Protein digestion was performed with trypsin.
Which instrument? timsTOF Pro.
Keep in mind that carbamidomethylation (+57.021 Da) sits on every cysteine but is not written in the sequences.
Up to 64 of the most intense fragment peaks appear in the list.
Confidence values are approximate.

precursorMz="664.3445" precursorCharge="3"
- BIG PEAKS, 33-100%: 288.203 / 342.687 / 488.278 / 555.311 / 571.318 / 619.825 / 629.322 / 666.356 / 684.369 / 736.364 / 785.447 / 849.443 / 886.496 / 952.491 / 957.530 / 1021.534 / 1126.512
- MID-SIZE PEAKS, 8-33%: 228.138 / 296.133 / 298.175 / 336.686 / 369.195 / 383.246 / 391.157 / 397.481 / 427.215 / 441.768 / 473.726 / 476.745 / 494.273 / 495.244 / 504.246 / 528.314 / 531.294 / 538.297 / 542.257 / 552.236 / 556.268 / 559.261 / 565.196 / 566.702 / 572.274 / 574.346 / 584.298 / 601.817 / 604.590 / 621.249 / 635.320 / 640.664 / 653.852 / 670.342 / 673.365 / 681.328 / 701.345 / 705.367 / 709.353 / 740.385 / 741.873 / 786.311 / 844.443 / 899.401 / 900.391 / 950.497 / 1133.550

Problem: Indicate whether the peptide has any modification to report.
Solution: Yes. Mods: oxidation on M14.

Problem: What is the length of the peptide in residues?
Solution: 18 residues in total.

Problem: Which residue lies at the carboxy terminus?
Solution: It is arginine (R).

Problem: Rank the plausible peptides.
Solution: QVTNLQQGTATLTM[Oxidation]AEIR
Confidence: high
Other contenders: none found

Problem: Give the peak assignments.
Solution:
b2 228.138
y2 288.203
y4 488.278
b5-18 538.297
y5-64 571.318
y5 635.320
b6-18 666.356
b6 684.369
y13-18^2+ 709.353
y6 736.364
y7-64 785.447
y7 849.443
y8-64 886.496
y8 950.497
b9-18 952.491
y9-64 957.530
y9 1021.534

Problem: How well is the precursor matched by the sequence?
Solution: Since the calculated m/z is 664.3457, the error works out to -1.8 ppm.

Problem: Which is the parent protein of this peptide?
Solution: Complement C3-like (LOC110514149, A0A8K9XYJ8, Oncorhynchus mykiss), residues 332 to 349; the same sequence is also encoded elsewhere (other genes: 3).

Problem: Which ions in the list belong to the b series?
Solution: b2 and b6.